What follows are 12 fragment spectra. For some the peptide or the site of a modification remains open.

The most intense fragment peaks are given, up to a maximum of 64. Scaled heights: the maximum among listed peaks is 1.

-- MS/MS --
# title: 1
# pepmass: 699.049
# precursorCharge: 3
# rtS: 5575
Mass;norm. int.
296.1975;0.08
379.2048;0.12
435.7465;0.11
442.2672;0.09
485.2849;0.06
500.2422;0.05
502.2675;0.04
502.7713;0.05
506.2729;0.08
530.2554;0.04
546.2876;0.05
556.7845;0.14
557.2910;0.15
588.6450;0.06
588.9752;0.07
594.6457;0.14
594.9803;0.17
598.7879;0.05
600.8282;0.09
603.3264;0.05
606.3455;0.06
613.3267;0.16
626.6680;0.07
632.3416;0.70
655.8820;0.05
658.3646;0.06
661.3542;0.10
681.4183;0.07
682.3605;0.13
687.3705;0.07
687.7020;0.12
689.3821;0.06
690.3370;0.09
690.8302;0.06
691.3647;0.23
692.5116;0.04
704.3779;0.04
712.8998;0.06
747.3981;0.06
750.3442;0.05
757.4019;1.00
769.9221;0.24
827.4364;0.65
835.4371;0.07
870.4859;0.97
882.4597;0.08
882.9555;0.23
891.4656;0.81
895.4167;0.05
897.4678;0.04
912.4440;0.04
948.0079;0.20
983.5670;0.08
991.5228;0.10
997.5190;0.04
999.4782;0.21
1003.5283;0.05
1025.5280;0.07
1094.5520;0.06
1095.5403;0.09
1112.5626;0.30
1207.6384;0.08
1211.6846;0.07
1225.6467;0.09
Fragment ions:
506.2729: y4
603.3264: y5 +P
757.4019: y7 +AT[Dehydrated]
379.2048: y7^2
870.4859: y8 +L
435.7465: y8^2
983.5670: y9 +I
1211.6846: y11 +DL
606.3455: y11^2
655.8820: y12^2 +V
712.8998: y13^2 +N
769.9221: y14^2 +N
827.4364: y15^2 +D
891.4656: y16^2 +Q
594.6457: y16^3
948.0079: y17^2 +I
632.3416: y17^3
991.5228: y18^2 +S
661.3542: y18^3
442.2672: b4
557.2910: b5 +D
999.4782: b9
1112.5626: b10 +L
1225.6467: b11 +I
882.4597: y16-H2O^2
882.9555: y16-NH3^2
296.1975: b3-H2O
1094.5520: b10-H2O
1095.5403: b10-NH3
1207.6384: b11-H2O
594.9803: y16^3+i
Best match: LSIQDNNVDLILAT[Dehydrated]PPFSR, favoured
Measured neutral mass: 2094.125 Da

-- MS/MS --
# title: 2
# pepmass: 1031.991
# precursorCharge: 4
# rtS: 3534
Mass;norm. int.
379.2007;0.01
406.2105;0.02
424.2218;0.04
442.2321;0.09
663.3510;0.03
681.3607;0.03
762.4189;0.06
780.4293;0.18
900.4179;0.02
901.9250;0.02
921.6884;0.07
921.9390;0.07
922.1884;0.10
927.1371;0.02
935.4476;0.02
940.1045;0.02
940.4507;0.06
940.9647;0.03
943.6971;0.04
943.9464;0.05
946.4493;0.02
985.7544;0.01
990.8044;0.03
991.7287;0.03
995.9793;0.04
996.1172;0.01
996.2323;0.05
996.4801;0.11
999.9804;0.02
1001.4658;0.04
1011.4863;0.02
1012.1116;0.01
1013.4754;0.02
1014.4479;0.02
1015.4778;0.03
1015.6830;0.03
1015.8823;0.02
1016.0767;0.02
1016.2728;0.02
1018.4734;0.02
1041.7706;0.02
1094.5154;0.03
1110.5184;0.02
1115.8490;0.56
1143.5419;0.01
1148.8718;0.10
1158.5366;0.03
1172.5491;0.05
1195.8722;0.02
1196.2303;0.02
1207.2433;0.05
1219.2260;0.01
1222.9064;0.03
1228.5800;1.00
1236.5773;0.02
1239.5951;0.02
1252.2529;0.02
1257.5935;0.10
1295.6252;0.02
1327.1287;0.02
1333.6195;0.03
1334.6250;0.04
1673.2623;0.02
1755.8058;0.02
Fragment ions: no assignments
Best match: no confident match
Measured neutral mass: 4123.935 Da

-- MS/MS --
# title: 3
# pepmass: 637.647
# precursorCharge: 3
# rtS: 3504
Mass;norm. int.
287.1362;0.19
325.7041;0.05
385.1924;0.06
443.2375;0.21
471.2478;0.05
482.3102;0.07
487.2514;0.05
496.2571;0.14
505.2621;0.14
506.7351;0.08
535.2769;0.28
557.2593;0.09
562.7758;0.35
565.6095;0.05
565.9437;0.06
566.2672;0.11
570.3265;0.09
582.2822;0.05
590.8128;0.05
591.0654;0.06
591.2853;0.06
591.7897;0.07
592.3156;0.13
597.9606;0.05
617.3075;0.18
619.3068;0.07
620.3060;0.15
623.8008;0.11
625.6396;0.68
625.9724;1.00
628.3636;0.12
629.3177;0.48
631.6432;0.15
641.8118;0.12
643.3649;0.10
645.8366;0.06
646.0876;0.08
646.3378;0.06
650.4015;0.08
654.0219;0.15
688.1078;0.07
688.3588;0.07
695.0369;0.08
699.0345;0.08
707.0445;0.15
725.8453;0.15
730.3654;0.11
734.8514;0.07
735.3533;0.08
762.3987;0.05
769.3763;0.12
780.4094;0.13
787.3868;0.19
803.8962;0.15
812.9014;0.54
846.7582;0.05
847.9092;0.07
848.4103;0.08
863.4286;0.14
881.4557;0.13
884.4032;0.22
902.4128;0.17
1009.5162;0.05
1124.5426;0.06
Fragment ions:
287.1362: y3 +PGN
629.3177: y5 +WR
730.3654: y6 +T
787.3868: y7 +G
902.4128: y8 +D
566.2672: y10^2 +TQ
443.2375: b4
780.4094: b7 +HSL
881.4557: b8 +T
1009.5162: b9 +Q
505.2621: b9^2
1124.5426: b10 +D
562.7758: b10^2
591.2853: b11^2 +G
641.8118: b12^2 +T
734.8514: b13^2 +W
812.9014: b14^2 +R
769.3763: y7-H2O
385.1924: y7-H2O^2
884.4032: y8-H2O
506.7351: y9-H2O^2
557.2593: y10-H2O^2
847.9092: y15-H2O^2
762.3987: b7-H2O
496.2571: b9-H2O^2
582.2822: b11-H2O^2
725.8453: b13-H2O^2
803.8962: b14-H2O^2
631.6432: p-H2O^3
591.7897: b11^2+i
735.3533: b13^2+i
848.4103: y15-H2O^2+i
Best match: TPMLHSLTQDGTWRPGN, secure
Mods: none
Formula: C82H127N25O26S
Taxon: Mus musculus
Measured neutral mass: 1909.919 Da
Stretches of unproven order: T1-L4, H5-L7, P15-N17

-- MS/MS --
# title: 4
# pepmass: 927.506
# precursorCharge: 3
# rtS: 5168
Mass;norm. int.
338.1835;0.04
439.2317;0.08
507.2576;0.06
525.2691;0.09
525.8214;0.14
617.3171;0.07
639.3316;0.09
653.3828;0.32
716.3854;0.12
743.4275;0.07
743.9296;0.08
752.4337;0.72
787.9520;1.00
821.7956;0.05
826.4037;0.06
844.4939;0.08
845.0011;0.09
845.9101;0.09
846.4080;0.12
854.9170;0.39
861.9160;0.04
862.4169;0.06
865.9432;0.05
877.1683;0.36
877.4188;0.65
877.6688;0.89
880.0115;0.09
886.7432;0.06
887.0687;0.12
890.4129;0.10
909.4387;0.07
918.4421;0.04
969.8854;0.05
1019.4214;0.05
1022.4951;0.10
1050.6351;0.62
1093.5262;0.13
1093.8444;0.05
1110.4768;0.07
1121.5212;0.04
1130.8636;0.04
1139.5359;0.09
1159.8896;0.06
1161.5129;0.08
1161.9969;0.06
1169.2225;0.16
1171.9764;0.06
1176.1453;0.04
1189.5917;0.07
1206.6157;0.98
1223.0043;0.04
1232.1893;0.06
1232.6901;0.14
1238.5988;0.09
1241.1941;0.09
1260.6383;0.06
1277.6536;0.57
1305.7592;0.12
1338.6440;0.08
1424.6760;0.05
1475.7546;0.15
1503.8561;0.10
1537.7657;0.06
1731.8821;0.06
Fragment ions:
1050.6351: y10
525.8214: y10^2
1305.7592: y13 +PSA
653.3828: y13^2
1503.8561: y15 +PT
752.4337: y15^2
787.9520: y16^2 +A
844.4939: y17^2 +L
880.0115: y18^2 +A
1241.1941: y25^2
1022.4951: b10
1093.5262: b11 +A
1206.6157: b12 +L
1277.6536: b13 +A
1475.7546: b15 +PT
743.4275: y15-H2O^2
1232.1893: y25-H2O^2
1232.6901: y25-NH3^2
1189.5917: b12-NH3
1260.6383: b13-NH3
743.9296: y15-H2O^2+i
845.0011: y17^2+i
Best match: NANPPNSDLVALAPTPSAPPPTLALVSR, probable
Mods: none
Formula: C123H202N34O39
Taxon: Mus musculus
Measured neutral mass: 2779.496 Da
Stretches of unproven order: N1-N3, P4-V10, P14-T15, P16-A18, P19-R28

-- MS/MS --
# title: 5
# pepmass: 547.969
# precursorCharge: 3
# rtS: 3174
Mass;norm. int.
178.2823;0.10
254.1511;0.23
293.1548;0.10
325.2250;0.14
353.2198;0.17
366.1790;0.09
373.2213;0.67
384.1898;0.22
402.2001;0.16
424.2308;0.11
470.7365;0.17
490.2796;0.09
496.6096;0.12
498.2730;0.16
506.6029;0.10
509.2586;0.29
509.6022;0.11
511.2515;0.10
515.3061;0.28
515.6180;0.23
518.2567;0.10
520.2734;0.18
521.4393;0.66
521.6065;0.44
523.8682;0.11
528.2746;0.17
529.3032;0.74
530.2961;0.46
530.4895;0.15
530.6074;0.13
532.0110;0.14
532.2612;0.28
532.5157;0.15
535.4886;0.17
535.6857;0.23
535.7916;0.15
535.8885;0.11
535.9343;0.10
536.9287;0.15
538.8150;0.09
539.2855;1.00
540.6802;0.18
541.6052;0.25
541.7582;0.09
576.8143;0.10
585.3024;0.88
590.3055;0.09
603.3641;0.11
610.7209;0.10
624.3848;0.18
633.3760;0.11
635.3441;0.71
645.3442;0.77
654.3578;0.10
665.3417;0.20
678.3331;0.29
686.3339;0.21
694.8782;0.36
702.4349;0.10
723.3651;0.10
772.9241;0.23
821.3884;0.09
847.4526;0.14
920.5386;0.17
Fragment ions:
373.2213: y3 +PTR
585.3024: y5 +PD
293.1548: y5^2
470.7365: y8^2 +AFH
520.2734: y9^2 +V
576.8143: y10^2 +L
645.3442: y11^2 +H
694.8782: y12^2 +V
496.6096: y13^3 +V
772.9241: y14^2 +G
515.6180: y14^3
254.1511: b3 +PGV
353.2198: b4 +V
490.2796: b5 +H
603.3641: b6 +L
702.4349: b7 +V
920.5386: b9 +AF
529.3032: b10^2 +H
635.3441: b12^2 +PD
325.2250: a4
Best match: PGVVHLVAFHPDPTR, secure
Mods: none
Formula: C76H116N22O19
Taxon: Mus musculus
Measured neutral mass: 1640.885 Da
Stretches of unproven order: A8-F9, P11-D12, P13-R15

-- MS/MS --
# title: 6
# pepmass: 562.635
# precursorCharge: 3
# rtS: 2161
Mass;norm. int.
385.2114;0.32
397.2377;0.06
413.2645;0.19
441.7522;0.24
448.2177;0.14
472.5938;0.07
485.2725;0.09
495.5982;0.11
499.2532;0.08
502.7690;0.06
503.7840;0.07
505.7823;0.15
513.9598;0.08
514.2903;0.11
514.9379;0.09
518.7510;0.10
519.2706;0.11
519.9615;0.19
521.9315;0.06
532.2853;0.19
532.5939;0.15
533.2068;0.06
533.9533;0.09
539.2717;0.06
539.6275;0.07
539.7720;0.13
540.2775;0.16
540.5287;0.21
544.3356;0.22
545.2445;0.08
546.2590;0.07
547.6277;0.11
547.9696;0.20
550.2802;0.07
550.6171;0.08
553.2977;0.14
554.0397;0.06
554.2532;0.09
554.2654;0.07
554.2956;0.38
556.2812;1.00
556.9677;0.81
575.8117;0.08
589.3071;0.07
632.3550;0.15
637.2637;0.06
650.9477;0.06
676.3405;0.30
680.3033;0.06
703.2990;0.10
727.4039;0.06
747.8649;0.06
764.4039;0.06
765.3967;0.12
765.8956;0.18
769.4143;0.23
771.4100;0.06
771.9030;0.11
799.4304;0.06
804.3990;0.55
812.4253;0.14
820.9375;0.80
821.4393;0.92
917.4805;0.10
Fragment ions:
589.3071: y5
676.3405: y6 +S
804.3990: y7 +Q
917.4805: y8 +I
765.3967: y13^2
632.3550: b5
769.4143: b6 +H
385.2114: b6^2
441.7522: b7^2 +I
505.7823: b8^2 +Q
575.8117: b10-H2O^2
765.8956: y13^2+i
Best match: RSIFQHIQSAQSQR, probable
Mods: none
Formula: C71H116N26O22
Taxon: Mus musculus
Measured neutral mass: 1684.883 Da
Stretches of unproven order: S2-Q5, A10-R14

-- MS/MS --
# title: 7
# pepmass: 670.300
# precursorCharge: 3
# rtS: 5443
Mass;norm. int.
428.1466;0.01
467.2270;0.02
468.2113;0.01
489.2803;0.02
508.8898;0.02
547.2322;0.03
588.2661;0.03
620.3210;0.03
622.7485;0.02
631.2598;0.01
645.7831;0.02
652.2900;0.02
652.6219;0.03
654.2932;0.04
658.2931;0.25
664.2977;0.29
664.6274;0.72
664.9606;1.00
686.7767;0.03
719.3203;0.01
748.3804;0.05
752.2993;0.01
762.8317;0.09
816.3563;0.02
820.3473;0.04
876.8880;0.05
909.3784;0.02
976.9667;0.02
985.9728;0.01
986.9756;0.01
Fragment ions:
489.2803: y4
620.3210: y5 +M
748.3804: y6 +Q
645.7831: y10^2
719.3203: y11^2 +F
762.8317: y12^2 +S
820.3473: y13^2 +D
547.2322: y13^3
876.8880: y14^2 +L
467.2270: b4-H2O
468.2113: b4-NH3
664.2977: p-H2O^3
664.6274: p-NH3^3
664.9606: p-NH3^3+i
Best match: QQLDSFDEFIQMSVQR + a calcium ion in place of two protons (+37.947 Da) (site open), favoured
Measured neutral mass: 2007.878 Da

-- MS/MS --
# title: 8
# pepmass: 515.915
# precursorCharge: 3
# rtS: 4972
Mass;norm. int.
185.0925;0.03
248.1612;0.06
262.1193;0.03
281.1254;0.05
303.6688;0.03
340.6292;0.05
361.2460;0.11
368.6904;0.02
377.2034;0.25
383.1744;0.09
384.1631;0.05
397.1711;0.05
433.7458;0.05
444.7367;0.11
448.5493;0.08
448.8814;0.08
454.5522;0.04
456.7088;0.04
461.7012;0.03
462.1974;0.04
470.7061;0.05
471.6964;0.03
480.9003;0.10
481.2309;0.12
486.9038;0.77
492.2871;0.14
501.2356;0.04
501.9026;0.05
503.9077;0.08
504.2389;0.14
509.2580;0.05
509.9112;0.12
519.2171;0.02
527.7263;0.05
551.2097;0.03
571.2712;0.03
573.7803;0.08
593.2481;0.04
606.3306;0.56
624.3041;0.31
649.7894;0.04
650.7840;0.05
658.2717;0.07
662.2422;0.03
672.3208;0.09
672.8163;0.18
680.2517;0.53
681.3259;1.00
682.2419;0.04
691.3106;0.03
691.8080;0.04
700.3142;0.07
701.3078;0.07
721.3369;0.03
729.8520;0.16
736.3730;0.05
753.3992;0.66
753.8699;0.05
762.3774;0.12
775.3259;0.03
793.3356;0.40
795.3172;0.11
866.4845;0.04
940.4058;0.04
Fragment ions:
248.1612: y2 +TK
361.2460: y3 +L
492.2871: y4 +M
606.3306: y5 +N
303.6688: y5^2
753.3992: y6 +F
377.2034: y6^2
866.4845: y7 +I
433.7458: y7^2
573.7803: y9^2 +E[Cation:Na]E
624.3041: y10^2 +T
681.3259: y11^2 +N
454.5522: y11^3
729.8520: y12^2 +P
486.9038: y12^3
185.0925: b2 +SP
551.2097: b5 +NTE[Cation:Na]
680.2517: b6 +E
793.3356: b7 +I
940.4058: b8 +F
736.3730: y6-NH3
368.6904: y6-NH3^2
672.3208: y11-H2O^2
672.8163: y11-NH3^2
721.3369: y12-NH3^2
281.1254: b3-H2O
662.2422: b6-H2O
775.3259: b7-H2O
509.9112: p-H2O^3
262.1193: FN internal
Best match: SPNTEEIFNMLTK and a sodium ion in place of a proton (+21.982 Da), position not fixed by the fragments, probable
Measured neutral mass: 1544.723 Da

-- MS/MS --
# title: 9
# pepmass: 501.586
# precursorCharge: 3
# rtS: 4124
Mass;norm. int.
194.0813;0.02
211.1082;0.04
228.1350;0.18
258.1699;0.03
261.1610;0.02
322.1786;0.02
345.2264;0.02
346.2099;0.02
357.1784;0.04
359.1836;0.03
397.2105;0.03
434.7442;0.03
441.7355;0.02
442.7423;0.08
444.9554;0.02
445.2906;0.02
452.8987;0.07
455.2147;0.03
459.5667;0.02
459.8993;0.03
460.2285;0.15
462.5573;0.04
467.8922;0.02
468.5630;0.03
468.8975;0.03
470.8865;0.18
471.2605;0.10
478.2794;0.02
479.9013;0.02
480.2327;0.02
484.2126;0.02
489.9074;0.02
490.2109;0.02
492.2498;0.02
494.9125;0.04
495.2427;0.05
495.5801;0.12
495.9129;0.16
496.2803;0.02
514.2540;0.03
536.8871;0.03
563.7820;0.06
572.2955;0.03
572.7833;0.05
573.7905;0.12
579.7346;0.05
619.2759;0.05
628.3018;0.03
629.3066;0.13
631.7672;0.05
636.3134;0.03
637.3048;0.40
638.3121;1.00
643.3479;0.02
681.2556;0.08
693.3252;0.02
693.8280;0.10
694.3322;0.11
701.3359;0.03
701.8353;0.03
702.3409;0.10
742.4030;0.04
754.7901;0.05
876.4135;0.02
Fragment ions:
514.2540: y3 +HW[Oxidation]R
442.7423: y7^2
573.7905: y9^2 +FD
638.3121: y10^2 +E
702.3409: y11^2 +Q
468.5630: y11^3
228.1350: b2 +VQ
357.1784: b3 +E
619.2759: b5 +FD
876.4135: b8 +SGL
563.7820: b10^2 +LH
359.1836: y2-H2O
629.3066: y10-H2O^2
693.8280: y11-NH3^2
211.1082: b2-NH3
495.5801: p-H2O^3
495.9129: p-NH3^3
468.8975: y11^3+i
694.3322: y11-NH3^2+i
Best match: VQEFDSGLLHW[Oxidation]R, favoured
Measured neutral mass: 1501.736 Da

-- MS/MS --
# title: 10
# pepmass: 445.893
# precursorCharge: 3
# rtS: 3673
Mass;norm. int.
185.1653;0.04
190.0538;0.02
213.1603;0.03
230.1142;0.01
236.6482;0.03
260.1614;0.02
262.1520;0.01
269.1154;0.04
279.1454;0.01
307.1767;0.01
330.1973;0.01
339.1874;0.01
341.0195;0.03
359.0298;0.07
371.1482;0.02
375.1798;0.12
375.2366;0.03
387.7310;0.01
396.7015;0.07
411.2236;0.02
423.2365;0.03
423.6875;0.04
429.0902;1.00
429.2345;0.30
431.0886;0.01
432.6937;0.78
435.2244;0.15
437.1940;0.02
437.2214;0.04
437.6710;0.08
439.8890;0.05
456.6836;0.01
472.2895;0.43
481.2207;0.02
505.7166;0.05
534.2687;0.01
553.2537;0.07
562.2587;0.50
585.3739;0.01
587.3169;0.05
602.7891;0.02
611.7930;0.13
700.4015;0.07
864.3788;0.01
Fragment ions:
262.1520: y2 +SR
375.2366: y3 +L
472.2895: y4 +P
236.6482: y4^2
587.3169: y5 +D
505.7166: y9^2
562.2587: y10^2 +I
611.7930: y11^2 +V
213.1603: b2 +LV
864.3788: b8
553.2537: y10-H2O^2
602.7891: y11-H2O^2
185.1653: a2
439.8890: p-H2O^3
Best match: LVIVNGDDPLSR with a calcium ion in place of two protons (+37.947 Da); the site is not settled, probable
Taxon: Mus musculus
Measured neutral mass: 1334.657 Da

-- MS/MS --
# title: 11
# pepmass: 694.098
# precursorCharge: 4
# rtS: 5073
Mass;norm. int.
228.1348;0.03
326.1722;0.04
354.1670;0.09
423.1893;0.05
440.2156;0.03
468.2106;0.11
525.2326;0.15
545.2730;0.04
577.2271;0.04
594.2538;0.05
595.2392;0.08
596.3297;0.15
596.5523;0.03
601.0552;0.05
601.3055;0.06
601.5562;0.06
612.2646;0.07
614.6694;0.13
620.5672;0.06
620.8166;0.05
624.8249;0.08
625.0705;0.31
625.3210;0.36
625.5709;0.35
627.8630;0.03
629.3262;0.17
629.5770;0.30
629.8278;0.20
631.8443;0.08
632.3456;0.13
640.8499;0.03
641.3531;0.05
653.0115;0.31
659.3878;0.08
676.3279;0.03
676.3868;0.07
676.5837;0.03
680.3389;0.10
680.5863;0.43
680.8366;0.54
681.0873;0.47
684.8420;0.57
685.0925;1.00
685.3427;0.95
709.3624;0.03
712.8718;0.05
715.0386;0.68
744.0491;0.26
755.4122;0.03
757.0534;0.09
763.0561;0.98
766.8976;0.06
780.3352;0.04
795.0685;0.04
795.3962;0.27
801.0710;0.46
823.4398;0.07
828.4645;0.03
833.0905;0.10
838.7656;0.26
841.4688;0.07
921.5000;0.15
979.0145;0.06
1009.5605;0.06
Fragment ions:
766.8976: y13^2
823.4398: y14^2 +L
921.5000: y16^2 +PV
614.6694: y16^3
979.0145: y17^2 +D
653.0115: y17^3
715.0386: y18^3 +W
744.0491: y19^3 +S
763.0561: y20^3 +G
801.0710: y21^3 +N
601.0552: y21^4
838.7656: y22^3 +L
629.3262: y22^4
354.1670: b3-H2O
468.2106: b4-H2O
525.2326: b5-H2O
612.2646: b6-H2O
601.3055: y21^4+i
601.5562: y21^4+2i
629.5770: y22^4+i
629.8278: y22^4+2i
Best match: EELNGSWDPVLAQASHLEELEHLR at M+1, probable
Mods: none
Formula: C121H186N34O41
Taxon: Mus musculus
Measured neutral mass: 2772.363 Da (M+1 peak)
Stretches of unproven order: P9-V10, A12-R24

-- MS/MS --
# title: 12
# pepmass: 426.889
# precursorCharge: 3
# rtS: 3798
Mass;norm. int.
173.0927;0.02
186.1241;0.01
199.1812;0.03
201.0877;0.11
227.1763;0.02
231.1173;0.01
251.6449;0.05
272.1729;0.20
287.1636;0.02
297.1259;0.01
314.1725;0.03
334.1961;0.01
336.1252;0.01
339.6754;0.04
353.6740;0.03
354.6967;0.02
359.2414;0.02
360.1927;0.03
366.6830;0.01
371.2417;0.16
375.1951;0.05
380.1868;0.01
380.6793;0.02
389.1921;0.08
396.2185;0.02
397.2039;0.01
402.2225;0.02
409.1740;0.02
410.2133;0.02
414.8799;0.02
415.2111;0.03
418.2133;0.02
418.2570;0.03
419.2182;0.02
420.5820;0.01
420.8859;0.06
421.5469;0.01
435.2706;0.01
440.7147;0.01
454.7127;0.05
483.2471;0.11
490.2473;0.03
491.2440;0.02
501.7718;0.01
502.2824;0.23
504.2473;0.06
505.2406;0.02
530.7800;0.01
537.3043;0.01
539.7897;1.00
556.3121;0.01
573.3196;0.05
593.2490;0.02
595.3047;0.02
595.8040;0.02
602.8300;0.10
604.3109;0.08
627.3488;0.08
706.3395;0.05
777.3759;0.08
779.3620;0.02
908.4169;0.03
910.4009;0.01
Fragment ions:
272.1729: y2 +PR
371.2417: y3 +V
186.1241: y3^2
502.2824: y4 +M
251.6449: y4^2
573.3196: y5 +A
287.1636: y5^2
419.2182: y7^2 +E[Cation:Na]L
483.2471: y8^2 +Q
539.7897: y9^2 +I
360.1927: y9^3
604.3109: y10^2 +E
201.0877: b2 +AE
314.1725: b3 +I
706.3395: b6 +QE[Cation:Na]L
777.3759: b7 +A
908.4169: b8 +M
410.2133: y7-H2O^2
530.7800: y9-H2O^2
595.3047: y10-H2O^2
595.8040: y10-NH3^2
173.0927: a2
420.8859: p-H2O^3
231.1173: MV internal
Best match: AEIQELAMVPR and a sodium ion in place of a proton (+21.982 Da), position not fixed by the fragments, probable
Taxon: Mus musculus
Measured neutral mass: 1277.645 Da

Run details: Organism(s): Mus musculus. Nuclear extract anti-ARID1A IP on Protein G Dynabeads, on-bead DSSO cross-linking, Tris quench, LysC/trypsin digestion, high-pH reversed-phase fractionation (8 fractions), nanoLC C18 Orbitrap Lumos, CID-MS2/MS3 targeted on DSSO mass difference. Conditions of this sample: strain: mouse embryonic stem cells; material: nuclear extract; treatment: DSSO cross-linking; extract: anti-ARID1A immunoprecipitation, high-pH reversed-phase fractionated. The proteins were cleaved with trypsin. Setup: Orbitrap Fusion Lumos, CID.